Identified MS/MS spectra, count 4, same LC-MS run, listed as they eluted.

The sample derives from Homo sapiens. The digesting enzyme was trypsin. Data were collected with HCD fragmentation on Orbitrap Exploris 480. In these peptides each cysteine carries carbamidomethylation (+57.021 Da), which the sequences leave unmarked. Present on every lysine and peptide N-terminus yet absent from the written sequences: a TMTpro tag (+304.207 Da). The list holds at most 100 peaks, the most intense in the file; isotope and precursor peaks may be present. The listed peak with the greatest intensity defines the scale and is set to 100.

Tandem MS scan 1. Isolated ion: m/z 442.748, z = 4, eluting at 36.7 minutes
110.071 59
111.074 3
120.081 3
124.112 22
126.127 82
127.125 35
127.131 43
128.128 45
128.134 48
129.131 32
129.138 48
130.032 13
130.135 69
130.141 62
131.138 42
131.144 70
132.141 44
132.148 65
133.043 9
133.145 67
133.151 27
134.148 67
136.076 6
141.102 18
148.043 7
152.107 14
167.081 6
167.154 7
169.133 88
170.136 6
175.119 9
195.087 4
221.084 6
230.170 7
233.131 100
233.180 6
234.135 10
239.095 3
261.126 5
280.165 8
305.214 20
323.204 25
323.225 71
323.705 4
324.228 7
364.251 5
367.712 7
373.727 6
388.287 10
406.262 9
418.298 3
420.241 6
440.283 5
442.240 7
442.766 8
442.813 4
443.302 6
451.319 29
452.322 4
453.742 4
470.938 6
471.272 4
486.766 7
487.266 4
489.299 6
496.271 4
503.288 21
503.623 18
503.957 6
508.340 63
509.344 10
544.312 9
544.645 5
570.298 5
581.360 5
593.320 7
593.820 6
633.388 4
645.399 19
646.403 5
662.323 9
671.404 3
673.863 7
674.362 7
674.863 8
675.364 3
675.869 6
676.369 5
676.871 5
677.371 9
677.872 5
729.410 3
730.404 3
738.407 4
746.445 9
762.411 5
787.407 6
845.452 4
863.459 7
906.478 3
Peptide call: M(+15.99)IPSLCTHGK - firm
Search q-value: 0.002 | Protein's organism: Homo sapiens
Annotated peaks: reporter = 126.127, reporter = 131.144, reporter = 130.135, reporter = 134.148, reporter = 133.145, reporter = 132.148, y2 = 508.340, reporter = 130.141, immonium H = 110.071, reporter = 128.134, reporter = 129.138, reporter = 128.128, reporter = 132.141, reporter = 127.131, reporter = 131.138, reporter = 127.125, reporter = 129.131, y1 = 451.319, reporter = 133.151, y3++ = 323.204, cleaved tag = 305.214, y3 = 645.399, y2 M+1 = 509.344, immonium C(cam) = 133.043, y4 = 746.445, y8-H2O++ = 593.320, y4++ = 373.727, y8-H2O++ M+1 = 593.820, y3 M+1 = 646.403, y3++ M+1 = 323.705, y1 M+1 = 452.322, y5++ = 453.742, immonium H M+1 = 111.074, y5 = 906.478

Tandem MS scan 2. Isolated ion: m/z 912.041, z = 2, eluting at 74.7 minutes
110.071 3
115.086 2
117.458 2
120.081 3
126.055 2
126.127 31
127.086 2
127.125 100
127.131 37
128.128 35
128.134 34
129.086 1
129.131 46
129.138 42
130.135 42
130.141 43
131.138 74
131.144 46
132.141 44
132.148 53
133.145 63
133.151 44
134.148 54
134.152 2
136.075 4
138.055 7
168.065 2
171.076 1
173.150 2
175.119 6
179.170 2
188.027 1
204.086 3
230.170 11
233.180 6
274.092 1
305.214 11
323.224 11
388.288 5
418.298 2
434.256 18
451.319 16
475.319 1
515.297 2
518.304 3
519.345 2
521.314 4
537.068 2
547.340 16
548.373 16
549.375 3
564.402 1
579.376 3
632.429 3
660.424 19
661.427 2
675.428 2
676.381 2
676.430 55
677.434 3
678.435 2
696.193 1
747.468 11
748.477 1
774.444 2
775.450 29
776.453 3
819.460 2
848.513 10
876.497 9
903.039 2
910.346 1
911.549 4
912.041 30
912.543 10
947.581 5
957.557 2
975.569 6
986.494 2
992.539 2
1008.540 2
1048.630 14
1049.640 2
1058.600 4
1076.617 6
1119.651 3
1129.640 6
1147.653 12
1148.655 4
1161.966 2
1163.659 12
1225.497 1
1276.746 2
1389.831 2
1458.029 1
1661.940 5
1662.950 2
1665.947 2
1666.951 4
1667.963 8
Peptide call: ELLDTVTAPQK - firm
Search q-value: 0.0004 | Protein's organism: Homo sapiens
Annotated peaks: reporter = 127.125, reporter = 131.138, reporter = 133.145, y3 = 676.430, reporter = 134.148, reporter = 132.148, reporter = 131.144, reporter = 129.131, reporter = 133.151, reporter = 132.141, reporter = 130.141, reporter = 129.138, reporter = 130.135, reporter = 127.131, reporter = 128.128, reporter = 128.134, reporter = 126.127, precursor++ = 912.041, b4 = 775.450, b3 = 660.424, b1 = 434.256, y1 = 451.319, b2 = 547.340, y7 = 1048.630, b8 = 1147.653, y8 = 1163.659, cleaved tag = 305.214, y4 = 747.468, precursor++ M+1 = 912.543, y5 = 848.513, b5 = 876.497, b8-H2O = 1129.640, b6 = 975.569, b7 = 1076.617, y6 = 947.581, b7-H2O = 1058.600, b8 M+1 = 1148.655, y3 M+1 = 677.434, b4 M+1 = 776.453, a3 = 632.429, a8 = 1119.651, y2 = 579.376, y3 M+2 = 678.435, reporter = 134.152, y10 = 1389.831, y7 M+1 = 1049.640, a2 = 519.345, precursor-H2O++ = 903.039, y9 = 1276.746, b6-H2O = 957.557, b3 M+1 = 661.427, y4 M+1 = 748.477

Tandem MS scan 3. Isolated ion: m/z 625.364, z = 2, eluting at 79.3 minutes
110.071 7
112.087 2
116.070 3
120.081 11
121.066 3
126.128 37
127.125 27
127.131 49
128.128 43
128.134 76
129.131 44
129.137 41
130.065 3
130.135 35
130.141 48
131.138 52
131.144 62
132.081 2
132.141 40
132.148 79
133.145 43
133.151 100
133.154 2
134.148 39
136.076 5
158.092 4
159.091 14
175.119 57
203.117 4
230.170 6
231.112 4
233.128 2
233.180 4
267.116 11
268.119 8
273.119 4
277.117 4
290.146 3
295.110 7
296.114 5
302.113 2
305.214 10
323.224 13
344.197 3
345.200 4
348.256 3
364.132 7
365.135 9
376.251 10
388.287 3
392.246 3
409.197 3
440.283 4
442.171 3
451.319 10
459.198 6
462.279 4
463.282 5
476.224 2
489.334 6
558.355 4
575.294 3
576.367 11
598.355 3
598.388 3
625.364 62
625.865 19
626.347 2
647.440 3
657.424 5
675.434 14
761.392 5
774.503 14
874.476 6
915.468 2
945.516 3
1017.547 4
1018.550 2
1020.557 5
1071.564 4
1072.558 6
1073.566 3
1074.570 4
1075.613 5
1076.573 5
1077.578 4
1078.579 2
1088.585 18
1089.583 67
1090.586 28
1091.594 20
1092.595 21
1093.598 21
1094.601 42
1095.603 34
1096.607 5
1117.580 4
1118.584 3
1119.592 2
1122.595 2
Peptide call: ALSVVWDR - firm
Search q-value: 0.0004 | Protein's organism: Homo sapiens
Annotated peaks: reporter = 133.151, reporter = 132.148, reporter = 128.134, precursor++ = 625.364, reporter = 131.144, y1 = 175.119, reporter = 131.138, reporter = 127.131, reporter = 130.141, reporter = 129.131, reporter = 128.128, reporter = 133.145, reporter = 129.137, reporter = 132.141, reporter = 134.148, reporter = 126.128, reporter = 130.135, reporter = 127.125, precursor++ M+1 = 625.865, immonium W = 159.091, b4 = 675.434, b5 = 774.503, b3 = 576.367, b1 = 376.251, cleaved tag = 305.214, y3-NH3 = 459.198, b2 = 489.334, y7 = 874.476, b7 = 1075.613, b4-H2O = 657.424, y6 = 761.392, y1-NH3 = 158.092, b3-H2O = 558.355, y2-NH3 = 273.119, y2 = 290.146, y4 = 575.294, a4 = 647.440, a1 = 348.256, y3 = 476.224, reporter = 133.154, immonium R-NH3 = 112.087

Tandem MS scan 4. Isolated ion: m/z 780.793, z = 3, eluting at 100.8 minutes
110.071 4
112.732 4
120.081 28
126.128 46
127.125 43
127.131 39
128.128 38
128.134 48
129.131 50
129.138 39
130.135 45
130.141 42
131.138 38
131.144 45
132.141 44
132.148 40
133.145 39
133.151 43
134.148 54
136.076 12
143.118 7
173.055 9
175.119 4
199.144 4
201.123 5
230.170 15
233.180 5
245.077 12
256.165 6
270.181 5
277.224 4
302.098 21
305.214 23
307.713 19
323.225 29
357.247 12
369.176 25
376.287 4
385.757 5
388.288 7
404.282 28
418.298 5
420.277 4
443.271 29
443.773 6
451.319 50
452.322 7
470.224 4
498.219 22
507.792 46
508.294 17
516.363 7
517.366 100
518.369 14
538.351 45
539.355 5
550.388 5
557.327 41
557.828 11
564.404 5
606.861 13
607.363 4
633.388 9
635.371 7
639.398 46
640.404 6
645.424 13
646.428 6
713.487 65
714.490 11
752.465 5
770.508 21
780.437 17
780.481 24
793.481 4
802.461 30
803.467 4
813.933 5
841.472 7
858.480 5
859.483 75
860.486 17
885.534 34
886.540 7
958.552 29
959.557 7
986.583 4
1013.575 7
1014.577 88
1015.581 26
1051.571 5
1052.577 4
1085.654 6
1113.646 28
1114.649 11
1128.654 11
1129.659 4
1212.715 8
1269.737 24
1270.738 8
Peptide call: VLPVGDEVVGIVGYTSK - firm
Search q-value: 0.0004 | Protein's organism: Homo sapiens
Annotated peaks: b2 = 517.366, b7 = 1014.577, y5 = 859.483, b4 = 713.487, reporter = 134.148, y1 = 451.319, reporter = 129.131, reporter = 128.134, y3 = 639.398, reporter = 126.128, reporter = 130.135, reporter = 131.144, y2 = 538.351, reporter = 132.141, reporter = 133.151, reporter = 127.125, reporter = 130.141, reporter = 132.148, reporter = 133.145, reporter = 129.138, reporter = 127.131, reporter = 131.138, reporter = 128.128, b6 = 885.534, y4 = 802.461, y6 = 958.552, b8 = 1113.646, b1 = 404.282, b7 M+1 = 1015.581, int PVGD = 369.176, b10 = 1269.737, cleaved tag = 305.214, int PVGDE = 498.219, b5 = 770.508, int GDE = 302.098, y5 M+1 = 860.486, b2 M+1 = 518.369, int DE = 245.077, immonium Y = 136.076, y8 = 1128.654, b8 M+1 = 1114.649, b4 M+1 = 714.490, int GD = 173.055, b10 M+1 = 1270.738, b9 = 1212.715, y6 M+1 = 959.557, y1 M+1 = 452.322, y5-H2O = 841.472, b6 M+1 = 886.540, y3 M+1 = 640.404, a8 = 1085.654, int VVG = 256.165, int VGI = 270.181, y2 M+1 = 539.355, y4 M+1 = 803.467, a1 = 376.287, int VV = 199.144, a7 = 986.583, y8 M+1 = 1129.659